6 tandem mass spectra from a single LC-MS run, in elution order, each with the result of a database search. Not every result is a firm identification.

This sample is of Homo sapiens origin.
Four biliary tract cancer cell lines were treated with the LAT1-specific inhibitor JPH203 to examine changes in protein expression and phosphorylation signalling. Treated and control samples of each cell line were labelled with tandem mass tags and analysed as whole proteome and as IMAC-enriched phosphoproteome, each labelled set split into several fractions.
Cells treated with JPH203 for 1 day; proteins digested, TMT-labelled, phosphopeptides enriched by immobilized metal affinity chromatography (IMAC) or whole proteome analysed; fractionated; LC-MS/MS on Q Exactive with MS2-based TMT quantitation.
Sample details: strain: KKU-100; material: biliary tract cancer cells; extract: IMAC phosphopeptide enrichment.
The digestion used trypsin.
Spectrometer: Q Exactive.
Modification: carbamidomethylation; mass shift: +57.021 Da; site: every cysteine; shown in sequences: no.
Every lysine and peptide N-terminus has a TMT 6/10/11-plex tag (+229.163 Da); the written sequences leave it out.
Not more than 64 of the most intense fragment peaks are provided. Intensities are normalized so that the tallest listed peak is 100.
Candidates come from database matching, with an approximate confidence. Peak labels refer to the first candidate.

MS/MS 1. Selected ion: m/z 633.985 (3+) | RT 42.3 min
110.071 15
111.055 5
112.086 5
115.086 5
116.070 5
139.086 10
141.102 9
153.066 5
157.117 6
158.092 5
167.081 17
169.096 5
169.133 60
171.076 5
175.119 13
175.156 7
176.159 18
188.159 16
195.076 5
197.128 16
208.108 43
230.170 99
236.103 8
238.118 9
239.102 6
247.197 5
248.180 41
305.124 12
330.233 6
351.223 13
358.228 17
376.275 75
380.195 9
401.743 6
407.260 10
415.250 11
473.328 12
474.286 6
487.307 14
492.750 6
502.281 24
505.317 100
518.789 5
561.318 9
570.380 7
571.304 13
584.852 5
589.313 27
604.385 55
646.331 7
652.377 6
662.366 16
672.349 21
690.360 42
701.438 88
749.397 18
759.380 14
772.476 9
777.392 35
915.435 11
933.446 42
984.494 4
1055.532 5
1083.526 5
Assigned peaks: 376.275 = y1 +K, 505.317 = y2 +E, 604.385 = y3 +V, 701.438 = y4 +P, 351.223 = y4++, 772.476 = y5 +A, 358.228 = b1 +Q, 415.250 = b2 +G, 502.281 = b3 +S, 589.313 = b4 +S, 690.360 = b5 +T, 777.392 = b6 +S, 487.307 = y2-H2O, 571.304 = b4-H2O, 672.349 = b5-H2O, 759.380 = b6-H2O, 933.446 = b8-H3PO4, 330.233 = a1, 474.286 = a3, 561.318 = a4, 662.366 = a5, 749.397 = a6, 141.102 = int(PA-CO), 169.096 = int(PA), 169.133 = int(PV-CO), 197.128 = int(PV), 230.170 = tag ion
ID: QGSSTSSS(+79.97)PAPVEK
ID confidence: moderate
Alternatives: QGSSTSS(+79.97)SPAPVEK [very weak]
The site of the modification is ambiguous.

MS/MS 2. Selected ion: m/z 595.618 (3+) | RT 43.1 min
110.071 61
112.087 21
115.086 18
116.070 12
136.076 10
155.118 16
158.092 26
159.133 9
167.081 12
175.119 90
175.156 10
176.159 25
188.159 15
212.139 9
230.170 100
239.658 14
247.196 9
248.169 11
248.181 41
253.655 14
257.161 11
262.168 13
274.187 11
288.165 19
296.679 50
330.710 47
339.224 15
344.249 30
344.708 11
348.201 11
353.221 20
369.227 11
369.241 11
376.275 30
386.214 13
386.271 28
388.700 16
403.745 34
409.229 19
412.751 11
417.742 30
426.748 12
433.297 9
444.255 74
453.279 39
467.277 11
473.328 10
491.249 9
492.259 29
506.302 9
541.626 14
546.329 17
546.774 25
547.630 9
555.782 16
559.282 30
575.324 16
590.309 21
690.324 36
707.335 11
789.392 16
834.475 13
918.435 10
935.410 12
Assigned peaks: 175.119 = y1 +R, 274.187 = y2 +V, 492.259 = y4 +SM, 386.271 = b1 +R, 262.168 = b2++ +H, 690.324 = b3 +S(+79.97), 158.092 = y1-NH3, 257.161 = y2-NH3, 506.302 = b2-NH3, 253.655 = b2-NH3++, 296.679 = b3-H3PO4++, 353.221 = b4-H3PO4++, 834.475 = b5-H3PO4, 417.742 = b5-H3PO4++, 467.277 = b6-H3PO4++, 110.071 = imm. H, 112.087 = imm. R-NH3, 230.170 = tag ion
ID: RHS(+79.97)LEVM(+15.99)NSMVR as its M+1 isotope
ID confidence: weak

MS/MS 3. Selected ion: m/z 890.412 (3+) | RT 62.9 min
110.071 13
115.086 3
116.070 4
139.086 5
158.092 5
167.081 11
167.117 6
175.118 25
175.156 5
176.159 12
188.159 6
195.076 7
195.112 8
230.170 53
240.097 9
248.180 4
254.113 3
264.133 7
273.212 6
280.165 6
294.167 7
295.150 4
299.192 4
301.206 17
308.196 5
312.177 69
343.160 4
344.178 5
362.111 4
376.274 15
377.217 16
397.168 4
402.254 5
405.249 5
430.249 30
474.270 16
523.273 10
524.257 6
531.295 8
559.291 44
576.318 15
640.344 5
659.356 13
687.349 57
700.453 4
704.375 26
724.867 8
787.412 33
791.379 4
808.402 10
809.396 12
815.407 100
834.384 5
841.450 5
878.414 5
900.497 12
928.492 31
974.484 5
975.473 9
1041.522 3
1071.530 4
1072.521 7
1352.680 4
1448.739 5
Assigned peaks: 175.118 = y1 +R, 312.177 = y2 +H, 523.273 = y4 +PN, 808.402 = y7 +PST, 301.206 = b1 +A, 430.249 = b2 +E, 559.291 = b3 +E, 687.349 = b4 +Q, 815.407 = b5 +Q, 928.492 = b6 +L, 158.092 = y1-NH3, 294.167 = y2-H2O, 295.150 = y2-NH3, 791.379 = y7-NH3, 974.484 = y9-H3PO4, 1071.530 = y10-H3PO4, 273.212 = a1, 402.254 = a2, 531.295 = a3, 659.356 = a4, 787.412 = a5, 900.497 = a6, 167.117 = int(PP-CO), 195.112 = int(PP), 308.196 = int(LPP), 362.111 = int(S(+79.97)PP), 405.249 = int(LPPP), 110.071 = imm. H, 230.170 = tag ion
ID: AEEQQLPPPLS(+79.97)PPS(+79.97)PSTPNHR as its M+1 isotope
ID confidence: strong
PTMs: phosphorylation on S11 and phosphorylation on S14
Explained intensity: 69%
Bond coverage: 10 of 20

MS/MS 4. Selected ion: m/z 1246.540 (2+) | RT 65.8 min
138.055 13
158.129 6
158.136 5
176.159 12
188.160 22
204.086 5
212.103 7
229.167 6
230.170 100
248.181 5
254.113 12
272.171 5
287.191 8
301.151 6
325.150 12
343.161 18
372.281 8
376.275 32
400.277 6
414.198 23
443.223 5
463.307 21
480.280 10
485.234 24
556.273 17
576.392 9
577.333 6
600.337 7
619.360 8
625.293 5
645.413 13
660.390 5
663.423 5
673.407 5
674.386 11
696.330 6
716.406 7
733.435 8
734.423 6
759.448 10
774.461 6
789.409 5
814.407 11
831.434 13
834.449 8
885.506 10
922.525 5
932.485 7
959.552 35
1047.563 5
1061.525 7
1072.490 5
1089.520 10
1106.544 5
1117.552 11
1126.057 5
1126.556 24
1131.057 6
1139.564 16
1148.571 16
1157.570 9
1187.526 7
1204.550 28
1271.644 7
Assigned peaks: 376.275 = y1 +K, 463.307 = y2 +S, 576.392 = y3 +L, 287.191 = b1 +G, 400.277 = b2 +L, 716.406 = b4 +CR, 831.434 = b5 +D, 1089.520 = b7 +EE, 1204.550 = b8 +D, 645.413 = y4-H3PO4, 774.461 = y5-H3PO4, 814.407 = b5-NH3, 1072.490 = b7-NH3, 1187.526 = b8-NH3, 372.281 = a2, 1061.525 = a7, 230.170 = tag ion
ID: GLCRDEEDT(+79.97)SFES(+79.97)LSK as its M+1 isotope
ID confidence: weak
Alternatives: GLCRDEEDTS(+79.97)FES(+79.97)LSK as its M+1 isotope [very weak]; GLCRDEEDT(+79.97)S(+79.97)FESLSK as its M+1 isotope [very weak]
The site of the modification is ambiguous.

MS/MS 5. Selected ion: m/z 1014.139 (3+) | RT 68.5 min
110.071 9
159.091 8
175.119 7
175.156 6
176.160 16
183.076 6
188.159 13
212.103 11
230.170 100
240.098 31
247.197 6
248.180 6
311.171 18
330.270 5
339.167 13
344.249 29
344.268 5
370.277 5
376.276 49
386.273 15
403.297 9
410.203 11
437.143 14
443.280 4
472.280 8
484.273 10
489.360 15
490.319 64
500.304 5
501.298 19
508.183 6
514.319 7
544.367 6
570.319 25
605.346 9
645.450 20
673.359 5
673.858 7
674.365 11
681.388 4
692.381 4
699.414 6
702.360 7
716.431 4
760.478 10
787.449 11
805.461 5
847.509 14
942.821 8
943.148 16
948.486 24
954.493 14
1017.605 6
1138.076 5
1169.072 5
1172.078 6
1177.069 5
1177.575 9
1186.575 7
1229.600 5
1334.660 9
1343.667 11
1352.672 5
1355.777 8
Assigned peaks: 376.276 = y1 +K, 490.319 = y3 +GG, 605.346 = y4 +D, 692.381 = y5 +S, 805.461 = y6 +L, 386.273 = b1 +R, 501.298 = b2 +D, 674.365 = y5-H2O, 787.449 = y6-H2O, 472.280 = y7-H2O++, 673.359 = y10-H3PO4++, 484.273 = b2-NH3, 570.319 = b3-H3PO4, 159.091 = imm. W, 230.170 = tag ion, 673.858 = y10-H3PO4++ iso1
ID: RDS(+79.97)GVGSGLEAQES(+79.97)WERLSDGGK as its M+2 isotope
ID confidence: very weak
Alternatives: RDSGVGS(+79.97)GLEAQES(+79.97)WERLSDGGK as its M+2 isotope [very weak]; RDS(+79.97)GVGS(+79.97)GLEAQESWERLSDGGK as its M+2 isotope [very weak]; RDS(+79.97)GVGSGLEAQESWERLS(+79.97)DGGK as its M+2 isotope [very weak]
The site of the modification is ambiguous.

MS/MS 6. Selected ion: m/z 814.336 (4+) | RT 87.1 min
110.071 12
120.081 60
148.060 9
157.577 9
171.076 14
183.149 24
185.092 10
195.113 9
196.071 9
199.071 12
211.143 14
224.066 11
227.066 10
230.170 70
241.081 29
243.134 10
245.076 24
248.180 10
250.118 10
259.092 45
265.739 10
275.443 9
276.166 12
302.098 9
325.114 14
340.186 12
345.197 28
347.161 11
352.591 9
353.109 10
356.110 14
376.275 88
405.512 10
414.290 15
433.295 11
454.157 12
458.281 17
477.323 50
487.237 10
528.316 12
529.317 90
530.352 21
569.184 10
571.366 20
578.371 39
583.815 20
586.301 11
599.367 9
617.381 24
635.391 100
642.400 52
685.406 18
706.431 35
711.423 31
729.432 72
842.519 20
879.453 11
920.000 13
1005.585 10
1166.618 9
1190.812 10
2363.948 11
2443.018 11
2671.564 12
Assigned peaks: 376.275 = y1 +K, 477.323 = y2 +T, 578.371 = y3 +T, 635.391 = y4 +G, 706.431 = y5 +A, 414.290 = b2 +AL, 529.317 = b3 +D, 642.400 = b4 +I, 729.432 = b5 +S, 842.519 = b6 +L, 617.381 = y4-H2O, 711.423 = b5-H2O, 227.066 = int(ED-H2O), 241.081 = int(EE-H2O), 245.076 = int(ED), 259.092 = int(EE), 302.098 = int(DEG), 230.170 = tag ion
ID: ALDISLS(+79.97)S(+79.97)GEEDEGDEEDS(+79.97)TAGTTK
ID confidence: weak
Alternatives: ALDISLS(+79.97)S(+79.97)GEEDEGDEEDST(+79.97)AGTTK [very weak]; ALDISLS(+79.97)SGEEDEGDEEDS(+79.97)T(+79.97)AGTTK [very weak]; ALDISLSS(+79.97)GEEDEGDEEDS(+79.97)T(+79.97)AGTTK [very weak]
The site of the modification is ambiguous.